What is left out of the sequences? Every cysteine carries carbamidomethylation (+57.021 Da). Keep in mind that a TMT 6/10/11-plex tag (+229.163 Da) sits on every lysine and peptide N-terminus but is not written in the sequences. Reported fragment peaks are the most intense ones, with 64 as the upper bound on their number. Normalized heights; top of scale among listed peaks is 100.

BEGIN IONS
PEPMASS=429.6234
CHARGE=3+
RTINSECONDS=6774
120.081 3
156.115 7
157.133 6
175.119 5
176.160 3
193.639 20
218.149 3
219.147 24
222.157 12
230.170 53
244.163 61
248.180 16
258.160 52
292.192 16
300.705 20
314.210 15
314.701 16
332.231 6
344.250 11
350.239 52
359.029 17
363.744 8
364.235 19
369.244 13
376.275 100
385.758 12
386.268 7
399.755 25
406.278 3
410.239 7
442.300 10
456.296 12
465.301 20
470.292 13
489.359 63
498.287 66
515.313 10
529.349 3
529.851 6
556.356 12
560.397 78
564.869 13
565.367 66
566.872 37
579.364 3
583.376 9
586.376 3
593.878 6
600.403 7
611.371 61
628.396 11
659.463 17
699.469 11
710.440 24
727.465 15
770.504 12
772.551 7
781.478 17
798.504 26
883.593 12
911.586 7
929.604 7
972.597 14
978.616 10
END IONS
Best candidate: REIVALK
Assignment confidence: low, 50%
Could also be: RELVAIK (low, 50%)
Leucine and isoleucine cannot be told apart here.
Fragment annotation under the best match:
mz,ion
376.275,y1
489.359,y2
560.397,y3
659.463,y4
772.551,y5
386.268,b1
193.639,b1++
515.313,b2
258.160,b2++
628.396,b3
314.701,b3++
727.465,b4
364.235,b4++
798.504,b5
399.755,b5++
911.586,b6
456.296,b6++
442.300,y6-H2O++
498.287,b2-NH3
611.371,b3-NH3
710.440,b4-NH3
781.478,b5-NH3
600.403,a3
699.469,a4
770.504,a5
883.593,a6
230.170,whole tag

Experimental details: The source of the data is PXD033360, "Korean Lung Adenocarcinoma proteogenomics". The sample under study is from Homo sapiens. Sample conditions: material: lung tissue; clinical group: never-smoker lung adenocarcinoma without EGFR or ALK alteration; extract: tryptic peptides, high-pH reversed-phase fraction, global proteome; fraction: 14. Protease used: trypsin. Spectra were acquired by HCD fragmentation; the instrument was Q Exactive.